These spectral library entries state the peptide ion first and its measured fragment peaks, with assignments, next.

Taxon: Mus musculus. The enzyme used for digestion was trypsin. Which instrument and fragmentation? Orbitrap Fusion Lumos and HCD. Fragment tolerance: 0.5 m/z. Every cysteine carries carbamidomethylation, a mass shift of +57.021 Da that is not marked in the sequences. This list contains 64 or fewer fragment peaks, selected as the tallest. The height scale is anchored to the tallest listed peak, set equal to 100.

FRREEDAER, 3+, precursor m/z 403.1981
102.1   11%
112.1   9%
116.1   8%
120.1   51% "imm. F"
129.1   12%
158.1   14% "y1-NH3"
175.2   100% "y1"
185.1   10%
190.2   14%
230.7   13% "b3++"
272.8   21%
281.3   24%
286.4   12%
287.2   18% "b2-NH3 or y2-NH3"
295.4   15% "b4++"
297.7   14%
304.2   24% "y2 or b2"
336.9   8%
345.8   20%
348.7   8%
351.4   9%
354.3   12%
359.8   20% "b5++"
368.5   16%
371.7   9%
372.9   14%
375.2   61% "y3"
376.1   12% "y3 isotope"
377.3   10%
381.4   25%
383.4   19%
385.2   14%
386.1   19%
388.2   8%
389.3   18%
391.8   20%
394.8   8%
397.6   64%
408.8   17%
417.2   83% "b6++"
417.9   46%
421.0   14%
444.1   10%
452.7   34% "y7++ or b7++"
453.3   16%
457.3   8%
490.2   34% "y4"
491.2   10% "y4 isotope"
501.2   17%
503.2   26%
504.1   15%
509.7   8%
513.4   15%
517.4   48% "b8++"
522.4   35%
526.3   35%
527.0   16%
572.3   12%
595.7   9%
596.3   8%
601.2   9%
619.2   15% "y5"
620.2   8%
816.3   9%
ID confidence: very strong, 99%

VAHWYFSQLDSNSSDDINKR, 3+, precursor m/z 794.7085
110.1   30% "imm. H"
120.1   11% "imm. F"
129.1   12%
136.1   29% "imm. Y"
175.1   18% "y1"
235.1   44%
262.1   19%
263.1   33%
290.1   17% "b3-H2O"
305.2   12%
308.2   55% "b3"
324.2   17%
364.2   12%
388.8   13%
391.1   21%
403.1   17%
417.2   15% "y3"
424.4   14%
463.2   24%
466.2   10% "a4"
467.9   19% "y8++"
494.2   19% "b4"
501.4   12%
504.2   15%
510.3   10% "b8++"
530.3   24% "y4"
559.3   13%
568.3   23% "y10++"
625.5   10%
629.4   10%
645.3   24% "y5"
657.3   22% "b5"
659.3   100%
660.3   45%
682.5   10% "y12++"
726.4   13%
732.4   11%
736.1   12%
738.3   51% "y18+++"
760.3   20% "y6"
761.3   12% "y6 isotope"
762.2   15%
777.4   10%
785.5   20%
786.5   17%
789.0   18%
790.1   28% "y14++"
804.4   31% "b6"
805.4   17% "b6 isotope"
822.4   90%
823.4   48%
824.4   12%
847.3   38% "y7"
848.4   16% "y7 isotope"
849.4   13%
863.7   22% "y15++"
873.3   12%
891.3   13% "b7"
892.3   11%
934.4   32% "y8"
935.4   48%
936.5   43%
945.1   24% "y16++"
946.0   13%
ID confidence: very strong, 99%

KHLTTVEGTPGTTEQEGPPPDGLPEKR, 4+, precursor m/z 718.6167
120.1   12%
129.0   14%
147.1   23%
173.1   51%
201.1   33%
303.2   14% "y2"
307.2   18%
348.2   16%
350.4   13% "y6++"
419.5   16%
433.7   14% "b8++"
436.1   11%
479.5   14%
480.4   14% "b4"
504.9   31% "y9++"
526.3   11%
529.3   28% "y4"
530.2   12% "y4 isotope"
553.5   46% "y10++"
554.4   11%
581.8   28% "y11++"
609.2   11%
618.5   100%
619.3   30%
625.3   11% "y5-NH3"
629.7   11%
634.5   14%
635.9   53% "y18+++"
638.2   37%
639.1   12%
646.4   19% "y12++"
668.5   14%
680.3   11% "b6"
685.4   21%
699.3   20% "y6"
700.3   24%
701.4   40% "y13-H2O++"
709.7   29%
710.5   29%
751.3   19%
752.3   15%
782.2   16%
798.4   14%
800.3   18%
801.4   13%
809.4   13% "b7"
814.4   13% "y7"
825.7   11%
838.5   25% "a8"
866.4   16% "b8"
867.5   11% "b8 isotope"
876.0   12% "y16++"
888.3   29%
889.3   17%
904.7   12% "y17++"
911.5   32% "y8"
912.5   13% "y8 isotope"
944.3   12%
949.5   13% "b9-H2O"
953.2   87% "y18++"
954.1   22%
967.5   23% "b9"
968.5   14% "b9 isotope"
1008.4   15% "y9"
ID confidence: very strong, 99%